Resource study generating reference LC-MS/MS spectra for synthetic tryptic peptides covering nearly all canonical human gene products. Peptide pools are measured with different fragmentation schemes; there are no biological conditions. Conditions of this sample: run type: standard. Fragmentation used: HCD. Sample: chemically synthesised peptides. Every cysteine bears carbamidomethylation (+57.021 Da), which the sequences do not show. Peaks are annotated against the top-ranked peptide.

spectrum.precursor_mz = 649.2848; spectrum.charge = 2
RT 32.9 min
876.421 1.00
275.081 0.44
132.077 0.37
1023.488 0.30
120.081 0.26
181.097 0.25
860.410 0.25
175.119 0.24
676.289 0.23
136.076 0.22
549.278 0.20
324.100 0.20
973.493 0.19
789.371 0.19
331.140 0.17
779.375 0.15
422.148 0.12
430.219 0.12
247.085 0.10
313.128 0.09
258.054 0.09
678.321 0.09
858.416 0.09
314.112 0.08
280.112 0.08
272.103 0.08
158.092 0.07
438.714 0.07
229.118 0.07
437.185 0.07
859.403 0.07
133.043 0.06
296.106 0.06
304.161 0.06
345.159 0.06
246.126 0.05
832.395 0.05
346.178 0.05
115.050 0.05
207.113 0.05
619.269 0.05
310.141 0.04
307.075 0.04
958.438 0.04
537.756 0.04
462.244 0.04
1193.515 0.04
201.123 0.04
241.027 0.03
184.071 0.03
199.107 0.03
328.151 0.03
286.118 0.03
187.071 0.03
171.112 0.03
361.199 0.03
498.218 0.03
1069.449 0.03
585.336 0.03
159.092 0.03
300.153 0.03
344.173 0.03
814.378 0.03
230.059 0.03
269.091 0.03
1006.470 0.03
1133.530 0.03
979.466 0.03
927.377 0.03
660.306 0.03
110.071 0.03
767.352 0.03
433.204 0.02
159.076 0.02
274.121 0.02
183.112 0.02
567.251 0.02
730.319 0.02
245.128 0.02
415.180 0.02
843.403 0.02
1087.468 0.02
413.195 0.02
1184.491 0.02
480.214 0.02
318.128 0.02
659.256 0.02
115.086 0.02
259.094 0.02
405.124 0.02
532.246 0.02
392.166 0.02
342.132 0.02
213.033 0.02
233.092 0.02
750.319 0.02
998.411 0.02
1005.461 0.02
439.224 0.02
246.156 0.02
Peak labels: 175.119: y1 +R, 361.199: y2 +W, 462.244: y3 +T, 549.278: y4 +S, 678.321: y5 +E, 779.375: y6 +T, 876.421: y7 +P, 438.714: y7²⁺, 1023.488: y8 +F, 275.081: b2 +NC, 422.148: b3 +F, 158.092: y1-NH3, 344.173: y2-NH3, 532.246: y4-NH3, 660.306: y5-H2O, 858.416: y7-H2O, 1006.470: y8-NH3, 258.054: b2-NH3, 405.124: b3-NH3, 247.085: a2, 171.112: internal PT-CO, 181.097: internal PT-H2O, 199.107: internal PT, 245.128: internal FP, 310.141: internal PTE-H2O, 318.128: internal TES, 328.151: internal PTE, 346.178: internal FPT, 415.180: internal PTES, 120.081: Imm-F, 133.043: Imm-C(cam), 159.092: Imm-W
Rank 1: NCFPTESTWR (0.99)
PTMs: only the fixed ones
Error: -0.5 ppm
Backbone bonds with an ion: 8 of 9
Precursor neutral mass: 1296.555 Da
Stretches of unproven order: N1-C2